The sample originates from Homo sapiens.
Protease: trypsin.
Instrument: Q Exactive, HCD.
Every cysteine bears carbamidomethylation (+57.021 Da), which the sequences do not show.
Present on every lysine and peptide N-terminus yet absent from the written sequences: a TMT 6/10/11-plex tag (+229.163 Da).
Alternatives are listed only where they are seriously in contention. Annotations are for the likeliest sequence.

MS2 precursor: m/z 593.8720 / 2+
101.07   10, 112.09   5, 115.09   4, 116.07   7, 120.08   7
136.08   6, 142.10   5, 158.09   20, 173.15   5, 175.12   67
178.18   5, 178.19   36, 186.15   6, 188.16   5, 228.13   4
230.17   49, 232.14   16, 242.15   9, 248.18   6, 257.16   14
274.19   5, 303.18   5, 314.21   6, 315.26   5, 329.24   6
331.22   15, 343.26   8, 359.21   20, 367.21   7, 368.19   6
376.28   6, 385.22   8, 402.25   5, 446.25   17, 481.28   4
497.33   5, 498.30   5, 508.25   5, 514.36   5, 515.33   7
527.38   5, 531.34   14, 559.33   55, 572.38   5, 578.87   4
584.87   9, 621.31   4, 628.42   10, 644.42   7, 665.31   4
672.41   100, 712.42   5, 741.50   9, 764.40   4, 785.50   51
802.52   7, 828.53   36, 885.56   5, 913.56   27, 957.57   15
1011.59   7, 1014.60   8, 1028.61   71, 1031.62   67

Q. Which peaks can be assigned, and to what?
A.
175.12 y1
274.19 y2
402.25 y3
515.33 y4
628.42 y5
741.50 y6
828.53 y7
359.21 b1
446.25 b2
559.33 b3
672.41 b4
785.50 b5
913.56 b6
158.09 y1-NH3
257.16 y2-NH3
385.22 y3-NH3
498.30 y4-NH3
331.22 a1
531.34 a3
644.42 a4
885.56 a6
584.87 precursor-H2O++
228.13 int QV
242.15 int LQ
314.21 int SLL
101.07 imm Q
112.09 imm R-NH3
230.17 intact tag

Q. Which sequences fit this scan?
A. ESLLLQVR (prob. 99%)

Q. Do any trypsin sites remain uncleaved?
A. None present.

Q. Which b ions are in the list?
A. b1, b2, b3, b4, b5 and b6.

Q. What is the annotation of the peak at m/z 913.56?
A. m/z: 913.56 | Ion: b6 | Description: the first 6 residues (ESLLLQ), charge 1+

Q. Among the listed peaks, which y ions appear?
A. y1, y2, y3, y4, y5, y6 and y7.